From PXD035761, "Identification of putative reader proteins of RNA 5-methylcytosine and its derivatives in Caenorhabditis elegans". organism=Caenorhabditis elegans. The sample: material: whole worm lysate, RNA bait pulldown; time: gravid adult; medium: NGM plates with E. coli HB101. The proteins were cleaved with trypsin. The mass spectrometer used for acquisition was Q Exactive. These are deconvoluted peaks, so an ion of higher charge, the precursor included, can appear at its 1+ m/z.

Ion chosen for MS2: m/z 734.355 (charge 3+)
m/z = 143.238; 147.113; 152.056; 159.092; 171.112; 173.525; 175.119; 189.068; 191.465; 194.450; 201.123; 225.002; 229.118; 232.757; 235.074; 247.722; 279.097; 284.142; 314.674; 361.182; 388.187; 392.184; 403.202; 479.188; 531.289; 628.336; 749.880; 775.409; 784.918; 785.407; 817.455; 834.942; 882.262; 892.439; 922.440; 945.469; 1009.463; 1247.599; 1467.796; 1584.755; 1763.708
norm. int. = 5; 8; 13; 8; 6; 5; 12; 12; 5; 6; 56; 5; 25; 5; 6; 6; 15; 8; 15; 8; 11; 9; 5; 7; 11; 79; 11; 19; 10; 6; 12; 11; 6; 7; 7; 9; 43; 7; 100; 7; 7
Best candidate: DLYANTVLSGGTSM(ox)FPGIADR
How sure: very likely
Other candidates: none in contention
Calculated monoisotopic mass: 2200.0470 Da; From protein: Actin (act-5, O45815); Position in protein: 292-312; Taxon: Caenorhabditis elegans; Residues the ladder does not order: D1-L2, A4-S13, G17-I18, A19-D20
Explained peaks: [(171.112, "int(GI)"), (175.119, "y1+"), (201.123, "a2+"), (229.118, "b2+"), (235.074, "int(SM(ox))"), (314.674, "y6++"), (361.182, "y3+"), (392.184, "b3+"), (531.289, "y5+"), (628.336, "y6+"), (775.409, "y7+"), (922.440, "y8+"), (1247.599, "y13-CH4SO+")]